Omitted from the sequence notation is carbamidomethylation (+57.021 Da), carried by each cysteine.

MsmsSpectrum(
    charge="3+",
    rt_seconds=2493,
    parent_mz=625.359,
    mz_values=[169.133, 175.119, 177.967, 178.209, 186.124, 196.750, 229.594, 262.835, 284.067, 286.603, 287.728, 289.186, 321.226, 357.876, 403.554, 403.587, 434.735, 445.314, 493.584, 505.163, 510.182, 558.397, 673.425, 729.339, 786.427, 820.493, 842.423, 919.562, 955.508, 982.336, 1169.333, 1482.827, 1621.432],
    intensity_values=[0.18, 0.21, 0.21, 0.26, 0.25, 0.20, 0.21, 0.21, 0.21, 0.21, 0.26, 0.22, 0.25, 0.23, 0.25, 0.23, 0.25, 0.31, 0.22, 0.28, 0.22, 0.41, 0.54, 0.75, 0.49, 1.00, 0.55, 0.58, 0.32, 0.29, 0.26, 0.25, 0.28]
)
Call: NDLEKEIIVFDILGKK
How sure: 90%
Chemical formula: C86H144N20O26
Calculated mass: 1873.0561 Da
Intensity explained: 45%
Bond coverage: 7 of 15
Species: Flavobacterium johnsoniae
Measured neutral mass: 1873.055 Da
Peak labels: 445.31 -> y4; 558.40 -> y5; 673.43 -> y6; 820.49 -> y7; 919.56 -> y8; 729.34 -> b6; 842.42 -> b7; 955.51 -> b8; 186.12 -> internal GK

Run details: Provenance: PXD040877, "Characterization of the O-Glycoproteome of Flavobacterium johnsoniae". Species: Flavobacterium johnsoniae UW101. Digest: trypsin. Mass spectrometer used: Orbitrap Fusion Lumos.